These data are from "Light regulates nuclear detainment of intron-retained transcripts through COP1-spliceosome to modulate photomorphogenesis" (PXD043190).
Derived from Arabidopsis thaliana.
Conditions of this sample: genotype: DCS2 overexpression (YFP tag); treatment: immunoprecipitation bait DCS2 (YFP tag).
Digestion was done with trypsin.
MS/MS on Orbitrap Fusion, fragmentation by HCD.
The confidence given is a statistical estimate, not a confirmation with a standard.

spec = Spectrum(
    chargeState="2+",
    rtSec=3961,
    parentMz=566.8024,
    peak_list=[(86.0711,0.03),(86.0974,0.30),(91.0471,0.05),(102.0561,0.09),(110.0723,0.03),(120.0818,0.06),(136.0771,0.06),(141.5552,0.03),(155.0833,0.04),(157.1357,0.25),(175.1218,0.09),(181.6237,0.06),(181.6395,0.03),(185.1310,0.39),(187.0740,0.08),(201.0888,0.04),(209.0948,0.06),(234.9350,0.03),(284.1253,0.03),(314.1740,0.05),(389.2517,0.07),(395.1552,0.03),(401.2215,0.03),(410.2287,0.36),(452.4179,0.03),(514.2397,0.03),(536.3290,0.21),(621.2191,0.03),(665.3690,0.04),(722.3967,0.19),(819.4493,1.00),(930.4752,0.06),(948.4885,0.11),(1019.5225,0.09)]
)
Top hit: LAEPGEFTLR
Reliability: confident, 99%
PTMs: none
Elemental formula: C51H81N13O16
Theoretical neutral mass: 1131.5924 Da
Explained intensity: 88%
Bonds covered: 8 of 9
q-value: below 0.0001
Order taken from the database: T8-L9
Ion assignments: {"imm L/I": 86.0974, "imm E": 102.0561, "imm F": 120.0818, "PG internal": 155.0833, "a2": 157.1357, "y1": 175.1218, "b2": 185.1310, "GE internal": 187.0740, "AE internal": 201.0888, "EPG internal": 284.1253, "b3": 314.1740, "y3": 389.2517, "y7-H2O 2+": 401.2215, "y7 2+": 410.2287, "y4": 536.3290, "y5": 665.3690, "y6": 722.3967, "y7": 819.4493, "y8-H2O": 930.4752, "y8": 948.4885, "y9": 1019.5225}